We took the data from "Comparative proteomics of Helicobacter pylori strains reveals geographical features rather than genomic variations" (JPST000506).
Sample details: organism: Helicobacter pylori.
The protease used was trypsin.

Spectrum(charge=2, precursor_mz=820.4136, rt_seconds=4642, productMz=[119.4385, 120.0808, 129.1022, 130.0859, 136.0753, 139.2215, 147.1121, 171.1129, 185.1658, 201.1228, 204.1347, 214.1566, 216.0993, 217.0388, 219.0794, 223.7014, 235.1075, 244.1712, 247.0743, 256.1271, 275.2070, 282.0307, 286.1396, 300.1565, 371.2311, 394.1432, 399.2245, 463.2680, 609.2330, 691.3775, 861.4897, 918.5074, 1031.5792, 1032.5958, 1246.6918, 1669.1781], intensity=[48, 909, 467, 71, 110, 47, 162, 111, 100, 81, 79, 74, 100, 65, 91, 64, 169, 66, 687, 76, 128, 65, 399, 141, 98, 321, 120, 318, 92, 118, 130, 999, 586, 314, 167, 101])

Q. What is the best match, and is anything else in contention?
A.
1) MDFSQLGGLLDGMKK - near certain

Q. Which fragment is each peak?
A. {"918.5074": "y9+", "120.0808": "immonium F", "247.0743": "b2+", "1031.5792": "y10+", "129.1022": "y1-H2O+", "286.1396": "int(LDG)", "394.1432": "b3+", "463.2680": "y4+", "1032.5958": "y10+ iso1", "235.1075": "int(FS)", "1246.6918": "y12+", "147.1121": "y1+", "861.4897": "y8+", "275.2070": "y2+", "399.2245": "int(GLLD)", "691.3775": "y6+", "171.1129": "int(LG)", "216.0993": "int(SQ)", "609.2330": "b5+", "219.0794": "a2+", "130.0859": "y1-NH3+"}

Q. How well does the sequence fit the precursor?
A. Theoretical m/z = 820.4128, thus error = +1.0 ppm.